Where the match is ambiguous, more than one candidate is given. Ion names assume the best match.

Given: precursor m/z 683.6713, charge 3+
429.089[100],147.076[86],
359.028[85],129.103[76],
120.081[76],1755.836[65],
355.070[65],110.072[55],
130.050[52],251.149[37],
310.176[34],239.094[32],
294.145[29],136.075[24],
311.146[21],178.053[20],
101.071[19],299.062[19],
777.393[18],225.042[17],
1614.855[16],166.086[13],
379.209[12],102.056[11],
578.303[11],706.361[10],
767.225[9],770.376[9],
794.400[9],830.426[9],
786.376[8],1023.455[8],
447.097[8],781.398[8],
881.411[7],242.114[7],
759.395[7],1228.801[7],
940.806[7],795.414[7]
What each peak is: 147.076 -> y1 +Q; 294.145 -> y2 +F; 251.149 -> b2 +IH; 379.209 -> b3 +Q; 578.303 -> b5 +AQ; 706.361 -> b6 +Q; 777.393 -> b7 +A; 1023.455 -> b9 +MD; 1755.836 -> b16; 130.050 -> y1-NH3; 781.398 -> y7-H2O; 759.395 -> b7-H2O; 101.071 -> imm. Q; 110.072 -> imm. H; 120.081 -> imm. F
Peptide candidates:
#1 IHQAQQAMDVQLHSPAFQ (99%)
Molecular formula: C89H137N27O27S
Monoisotopic mass: 2047.9898 Da
Explained intensity: 44%
Backbone bonds with an ion: 8 of 17
Taxon: Mus musculus
Neutral mass: 2047.992 Da

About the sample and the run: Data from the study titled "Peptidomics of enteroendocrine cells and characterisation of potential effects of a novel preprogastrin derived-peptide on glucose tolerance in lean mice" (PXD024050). In terms of species, the sample is from Mus musculus. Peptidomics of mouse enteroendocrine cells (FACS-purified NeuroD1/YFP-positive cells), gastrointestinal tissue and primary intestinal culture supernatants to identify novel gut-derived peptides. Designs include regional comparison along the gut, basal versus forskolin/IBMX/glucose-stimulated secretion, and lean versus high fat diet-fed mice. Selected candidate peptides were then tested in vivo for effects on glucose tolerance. The peptides went into the measurement without being digested by a protease. Spectra from Q Exactive.